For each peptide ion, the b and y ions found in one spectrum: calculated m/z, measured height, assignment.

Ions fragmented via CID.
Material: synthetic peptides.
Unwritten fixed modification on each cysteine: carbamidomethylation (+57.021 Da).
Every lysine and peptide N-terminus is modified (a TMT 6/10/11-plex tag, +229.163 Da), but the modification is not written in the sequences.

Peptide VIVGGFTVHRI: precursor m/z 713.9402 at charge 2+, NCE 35
288.203	7	y2
329.239	52	b1
425.262	10	y3
442.323	45	b2
443.748	14	y8^2
524.330	7	y4
541.391	38	b3
549.825	3	y10^2
570.342	17	b9^2
598.413	24	b4
625.378	34	y5
648.393	100	b10^2
655.434	10	b5
772.446	7	y6
802.502	7	b6
829.468	17	y7
886.489	66	y8
903.550	14	b7
985.558	72	y9
1002.619	24	b8
1098.642	72	y10
1139.677	7	b9

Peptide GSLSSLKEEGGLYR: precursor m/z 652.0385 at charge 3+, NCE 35
287.192	4	b1
338.182	3	y2
347.680	1	y6^2
374.224	4	b2
451.266	3	y3
487.308	7	b3
508.288	2	y4
565.309	46	y5
566.361	46	b7^2
574.340	7	b4
590.830	19	y8^2
630.882	100	b8^2
647.372	12	y9^2
661.372	4	b5
694.352	24	y6
695.403	73	b9^2
723.914	12	b10^2
734.404	14	y11^2
752.425	22	b11^2
774.456	3	b6
790.946	5	y12^2
808.967	73	b12^2
823.394	6	y7
834.462	14	y13^2
890.498	70	b13^2
1180.652	2	y8

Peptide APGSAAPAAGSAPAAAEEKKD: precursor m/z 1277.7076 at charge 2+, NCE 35
455.282	2	b3
491.303	4	y2
542.314	11	b4
613.351	17	b5
684.388	28	b6
744.427	1	y10^2
781.441	2	b7
787.943	4	y11^2
816.454	2	y12^2
848.561	10	y3
851.972	5	y13^2
852.478	11	b8
887.491	4	y14^2
923.515	10	b9
936.017	36	y15^2
977.603	14	y4
980.536	9	b10
1007.055	4	y17^2
1032.560	8	b19^2
1050.571	8	y18^2
1067.568	14	b11
1079.081	3	y19^2
1106.646	8	y5
1127.608	100	y20^2
1138.605	17	b12
1177.683	25	y6
1211.189	43	b20^2
1235.658	4	b13
1248.720	11	y7
1306.695	4	b14
1319.757	3	y8
1377.732	5	b15
1416.810	50	y9
1448.770	4	b16
1487.847	15	y10
1574.879	4	y11
1577.812	5	b17
1631.901	18	y12
1702.938	7	y13
1706.855	5	b18
1773.975	3	y14
1871.027	36	y15
1942.065	7	y16

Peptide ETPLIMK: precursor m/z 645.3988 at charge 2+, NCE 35
359.213	45	b1
376.276	27	y1
415.772	16	y5^2
460.260	60	b2
507.316	41	y2
620.400	17	y3
670.397	17	b4
733.484	5	y4
783.481	24	b5
830.537	100	y5
914.522	13	b6
931.585	35	y6

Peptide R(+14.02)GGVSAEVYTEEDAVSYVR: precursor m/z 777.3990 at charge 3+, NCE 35
274.187	3	y2
307.203	1	b4^2
347.698	1	y6^2
350.719	5	b5^2
386.237	8	b6^2
400.287	2	b1
405.211	2	y7^2
437.251	20	y3
450.759	100	b7^2
457.308	3	b2
469.733	3	y8^2
500.293	84	b8^2
514.330	3	b3
524.283	57	y4
534.254	1	y9^2
581.825	77	b9^2
584.778	4	y10^2
613.398	4	b4
623.351	64	y5
632.348	46	b10^2
666.309	7	y11^2
694.388	50	y6
696.870	73	b11^2
700.430	9	b5
715.844	9	y12^2
761.391	51	b12^2
771.467	14	b6
809.415	49	y7
815.883	1	y14^2
818.904	94	b13^2
854.423	63	b14^2
859.399	2	y15^2
900.510	35	b7
903.957	66	b15^2
908.934	2	y16^2
937.444	2	y17^2
938.458	70	y8
947.473	23	b16^2
999.578	42	b8
1029.005	8	b17^2
1067.500	47	y9
1078.539	23	b18^2
1162.642	19	b9
1168.548	55	y10
1263.689	4	b10
1331.611	27	y11
1392.732	1	b11
1430.680	4	y12